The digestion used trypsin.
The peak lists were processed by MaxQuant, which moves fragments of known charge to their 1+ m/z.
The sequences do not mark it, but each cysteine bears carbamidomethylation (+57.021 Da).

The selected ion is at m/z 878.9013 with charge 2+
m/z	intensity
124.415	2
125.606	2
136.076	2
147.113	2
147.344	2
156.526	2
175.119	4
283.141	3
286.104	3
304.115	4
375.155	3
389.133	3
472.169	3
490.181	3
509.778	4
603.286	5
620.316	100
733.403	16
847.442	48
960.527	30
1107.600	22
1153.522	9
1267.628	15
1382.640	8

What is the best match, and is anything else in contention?
TSDADCFINIPGQYR (very high)

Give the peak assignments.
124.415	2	?
125.606	2	?
136.076	2	Y immonium
147.113	2	?
147.344	2	?
156.526	2	?
175.119	4	y1
283.141	3	internal PGQ
286.104	3	b3-H2O
304.115	4	b3
375.155	3	b4
389.133	3	internal SDAD
472.169	3	b5-H2O
490.181	3	b5
509.778	4	?
603.286	5	y5-NH3
620.316	100	y5
733.403	16	y6
847.442	48	y7
960.527	30	y8
1107.600	22	y9
1153.522	9	?
1267.628	15	y10
1382.640	8	y11

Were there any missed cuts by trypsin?
No site was missed.

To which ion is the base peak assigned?
It is y5 at m/z 620.316: the last 5 residues (PGQYR), charge 1+.

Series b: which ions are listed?
b3, b4 and b5.